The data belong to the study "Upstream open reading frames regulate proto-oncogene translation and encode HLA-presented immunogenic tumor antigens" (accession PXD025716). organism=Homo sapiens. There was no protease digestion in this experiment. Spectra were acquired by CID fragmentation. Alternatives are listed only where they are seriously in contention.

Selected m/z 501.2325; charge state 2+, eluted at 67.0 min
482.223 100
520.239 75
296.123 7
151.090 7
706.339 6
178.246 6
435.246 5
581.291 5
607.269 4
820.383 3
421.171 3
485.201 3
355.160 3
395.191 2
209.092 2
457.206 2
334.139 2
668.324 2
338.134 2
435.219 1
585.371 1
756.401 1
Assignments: 296.123 (y2 +NY), 395.191 (y3 +V), 482.223 (y4 +S), 581.291 (y5 +V), 668.324 (y6 +S), 334.139 (b3 +GEF), 421.171 (b4 +S), 520.239 (b5 +V), 607.269 (b6 +S), 706.339 (b7 +V), 820.383 (b8 +N)
Top hit: GEFSVSVNY (secure)
Formula: C45H64N10O16
Mass error: +0.3 ppm
Intensity explained: 86%
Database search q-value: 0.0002
Neutral mass: 1000.450 Da